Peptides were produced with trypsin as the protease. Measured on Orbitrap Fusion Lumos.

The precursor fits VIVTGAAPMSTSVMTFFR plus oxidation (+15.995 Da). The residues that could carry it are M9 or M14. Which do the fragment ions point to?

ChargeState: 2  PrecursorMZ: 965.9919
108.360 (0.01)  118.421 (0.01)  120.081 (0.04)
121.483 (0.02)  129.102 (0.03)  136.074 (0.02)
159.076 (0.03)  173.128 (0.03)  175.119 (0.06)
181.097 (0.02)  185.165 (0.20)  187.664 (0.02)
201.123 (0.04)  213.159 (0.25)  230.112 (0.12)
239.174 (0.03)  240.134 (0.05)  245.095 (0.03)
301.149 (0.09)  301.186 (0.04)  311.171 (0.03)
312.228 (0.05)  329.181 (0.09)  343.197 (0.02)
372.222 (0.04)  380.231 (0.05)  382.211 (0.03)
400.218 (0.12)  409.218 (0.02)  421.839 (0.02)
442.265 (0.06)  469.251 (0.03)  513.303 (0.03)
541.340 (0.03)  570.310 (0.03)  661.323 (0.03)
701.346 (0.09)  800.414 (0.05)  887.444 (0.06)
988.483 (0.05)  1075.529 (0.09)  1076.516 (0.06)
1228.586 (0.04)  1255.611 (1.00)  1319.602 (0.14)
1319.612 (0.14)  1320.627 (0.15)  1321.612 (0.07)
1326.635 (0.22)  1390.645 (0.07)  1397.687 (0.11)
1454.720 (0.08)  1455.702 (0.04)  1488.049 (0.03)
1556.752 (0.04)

Site: M9. Peptide: VIVTGAAPM[Oxidation]STSVMTFFR. Fits M9, not M14: y5 at 701.346, y7 at 887.444 and y9 at 1075.529.

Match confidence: near certain
Annotated peaks:
mz,ion
175.119,y1 +R
469.251,y3 +FF
570.310,y4 +T
701.346,y5 +M
800.414,y6 +V
887.444,y7 +S
988.483,y8 +T
1075.529,y9 +S
1319.612,y11 +PM[Oxidation]
1390.645,y12 +A
213.159,b2 +VI
312.228,b3 +V
541.340,b6 +TGA
1255.611,y11-CH4SO
1397.687,y13-CH4SO
185.165,a2
230.112,int TGA
240.134,int AAP
301.149,int TGAA
329.181,int VTGA
120.081,imm. F